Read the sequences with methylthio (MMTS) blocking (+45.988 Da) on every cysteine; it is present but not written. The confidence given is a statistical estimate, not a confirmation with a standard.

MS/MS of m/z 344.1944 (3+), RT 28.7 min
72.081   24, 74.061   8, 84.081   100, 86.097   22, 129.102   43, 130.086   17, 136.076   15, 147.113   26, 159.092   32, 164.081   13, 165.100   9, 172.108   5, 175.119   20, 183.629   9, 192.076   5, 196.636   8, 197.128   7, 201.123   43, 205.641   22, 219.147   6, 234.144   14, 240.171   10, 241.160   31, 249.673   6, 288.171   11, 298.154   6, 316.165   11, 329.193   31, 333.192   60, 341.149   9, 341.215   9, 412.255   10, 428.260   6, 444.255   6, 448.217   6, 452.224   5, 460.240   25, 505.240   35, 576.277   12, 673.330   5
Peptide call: KKTPAGDWK
How sure: 0.99
Lower-ranked matches: none close
Elemental formula: C47H75N13O13 | Calculated mass: 1029.5607 Da | Error: +0.6 ppm | Matched intensity: 51% | Backbone bonds with an ion: 7 of 8 | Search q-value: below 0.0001 | Residues whose order the peaks leave open: none
Marked peaks:
m/z 74.061: y1^2
m/z 84.081: imm. K-NH3
m/z 129.102: b2^2
m/z 130.086: y1-NH3
m/z 147.113: y1
m/z 159.092: imm. W
m/z 219.147: b4-H2O^2
m/z 240.171: b2-NH3
m/z 316.165: y2-NH3
m/z 333.192: y2
m/z 341.215: b3-NH3
m/z 448.217: y3
m/z 505.240: y4
m/z 576.277: y5
m/z 673.330: y6

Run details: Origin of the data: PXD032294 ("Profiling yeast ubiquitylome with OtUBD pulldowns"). Sample origin: Saccharomyces cerevisiae. Enzyme: trypsin. Tandem mass spectra were obtained on Q Exactive.